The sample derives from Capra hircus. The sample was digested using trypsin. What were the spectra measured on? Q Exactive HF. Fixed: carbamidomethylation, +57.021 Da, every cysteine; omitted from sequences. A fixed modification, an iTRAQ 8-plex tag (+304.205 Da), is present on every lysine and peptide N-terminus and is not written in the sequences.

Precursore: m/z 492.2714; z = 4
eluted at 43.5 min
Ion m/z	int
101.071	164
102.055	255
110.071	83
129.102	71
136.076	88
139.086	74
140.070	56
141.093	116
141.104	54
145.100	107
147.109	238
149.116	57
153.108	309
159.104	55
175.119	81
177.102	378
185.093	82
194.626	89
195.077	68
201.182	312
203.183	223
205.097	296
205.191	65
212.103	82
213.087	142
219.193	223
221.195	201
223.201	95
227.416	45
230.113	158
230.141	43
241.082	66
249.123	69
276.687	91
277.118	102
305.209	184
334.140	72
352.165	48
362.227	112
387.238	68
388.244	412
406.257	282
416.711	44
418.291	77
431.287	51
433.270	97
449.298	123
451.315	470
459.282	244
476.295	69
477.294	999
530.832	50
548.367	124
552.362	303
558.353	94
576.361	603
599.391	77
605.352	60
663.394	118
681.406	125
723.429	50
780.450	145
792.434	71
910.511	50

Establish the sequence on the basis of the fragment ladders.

At charge 4+, a precursor m/z of 492.2714 gives a neutral mass of 1965.056 Da.

y-ion series, C-terminus onward, starting at 19.018 (water plus a proton):
y1 451.315: +432.297 = K(+304.21)
y2 552.362: +101.047 = T
y3 681.406: +129.044 = E
y5 910.511: +229.105 = a gap, perhaps Q + T
Difference between MH+ and the last y ion: 1055.55 = an open gap

The b series is read from the N-terminus and starts from a proton (1.007):
b1 406.257: +405.250 = T with the terminal +304.21
b2 477.294: +71.037 = A
b3 576.361: +99.067 = V
b4 723.429: +147.068 = F
b5 780.450: +57.021 = G

Joining the ladders at b 780.450 and y 910.511: 276.11 = a gap, perhaps E + F

Together the steps give TAVFG<276.11><229.105>ETK, with each open stretch written as its mass.

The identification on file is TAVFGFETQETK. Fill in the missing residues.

276.11 = FE (calculated 276.111)
229.105 = TQ (calculated 229.106)
Total: 1965.067 Da calculated, 1965.056 Da from the precursor.

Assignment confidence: 0.99
Annotated peaks:
ion	m/z
Q immonium	101.071
E immonium	102.055
y2 2+	276.687
whole tag	305.209
int(GFE)	334.140
int(FGF)	352.165
b1	406.257
a2	449.298
y1	451.315
b2-H2O	459.282
b2	477.294
a3	548.367
y2	552.362
b3-H2O	558.353
b3	576.361
y3-H2O	663.394
y3	681.406
b4	723.429
b5	780.450
y4-NH3	792.434
y5	910.511